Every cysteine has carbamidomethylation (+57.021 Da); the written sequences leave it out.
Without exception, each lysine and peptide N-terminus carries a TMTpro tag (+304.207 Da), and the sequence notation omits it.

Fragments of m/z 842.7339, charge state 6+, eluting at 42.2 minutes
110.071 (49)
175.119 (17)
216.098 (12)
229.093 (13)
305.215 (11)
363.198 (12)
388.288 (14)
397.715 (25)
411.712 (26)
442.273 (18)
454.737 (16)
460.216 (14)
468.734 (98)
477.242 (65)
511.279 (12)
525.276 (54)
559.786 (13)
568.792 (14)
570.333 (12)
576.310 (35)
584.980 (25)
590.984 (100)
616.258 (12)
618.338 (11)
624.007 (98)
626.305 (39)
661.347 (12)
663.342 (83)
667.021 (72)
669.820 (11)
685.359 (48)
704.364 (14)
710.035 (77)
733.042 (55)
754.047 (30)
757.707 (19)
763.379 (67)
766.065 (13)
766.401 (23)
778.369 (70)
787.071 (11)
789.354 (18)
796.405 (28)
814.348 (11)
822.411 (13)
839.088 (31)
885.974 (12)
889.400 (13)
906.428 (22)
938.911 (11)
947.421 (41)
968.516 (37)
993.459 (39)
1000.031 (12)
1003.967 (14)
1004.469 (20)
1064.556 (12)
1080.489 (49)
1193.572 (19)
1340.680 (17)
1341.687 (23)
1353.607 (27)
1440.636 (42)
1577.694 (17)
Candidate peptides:
  HQDHNLSDSKVEECVQTSNNNISTQHSCLSSQDSVNTSR, probability 99%
Mods: only the fixed ones; Calculated mass: 5050.3627 Da; Error: -0.6 ppm; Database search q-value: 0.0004; Taxon: Homo sapiens; Neutral mass: 5050.360 Da
Assigned peaks: b10(3+) = 590.984 | b11(3+) = 624.007 | b5(2+) = 468.734 | y6 = 663.342 | b13(3+) = 710.035 | b12(3+) = 667.021 | y7 = 778.369 | b14(3+) = 763.379 | y4 = 477.242 | b6(2+) = 525.276 | H immonium = 110.071 | y10 = 1080.489 | b3 = 685.359 | y13 = 1440.636 | y17(2+) = 947.421 | b8(2+) = 626.305 | y9 = 993.459 | y5 = 576.310 | b16(3+) = 839.088 | b15(3+) = 796.405 | y12 = 1353.607 | b4(2+) = 411.712 | y8 = 906.428 | y18(2+) M+1 = 1004.469 | y11 = 1193.572 | y14(2+) = 789.354 | b1 = 442.273 | y14 = 1577.694 | y1 = 175.119 | b7(2+) = 568.792 | y4-NH3 = 460.216 | y18(2+) = 1003.967 | int. NN = 229.093 | b7-H2O(2+) = 559.786 | b4 = 822.411 | y8-NH3 = 889.400 | y3 = 363.198 | b10(2+) = 885.974 | b13(2+) = 1064.556 | b2 = 570.333 | b12(2+) = 1000.031 | int. SQ = 216.098 | y17-NH3(2+) = 938.911 | b9(2+) = 669.820 | cleaved tag = 305.215

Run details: Sample from Homo sapiens. The study asks how 3D spheroid culture, which mimics malignant peritoneal effusion, changes the proteome and phosphoproteome of high grade endometrial carcinoma cells, and whether the kinase MAPK14 (p38a) is needed for these changes. Wild type and MAPK14 knockout HEC-50B cells were grown as 2D monolayers or 3D spheroids for 12 days in biological triplicate, then TMTpro 16plex labelled and pooled. These runs are the phosphopeptide-enriched fractions of the pooled plex. Proteins were digested with trypsin. Mass spectrometer Orbitrap Exploris 480, fragmentation HCD.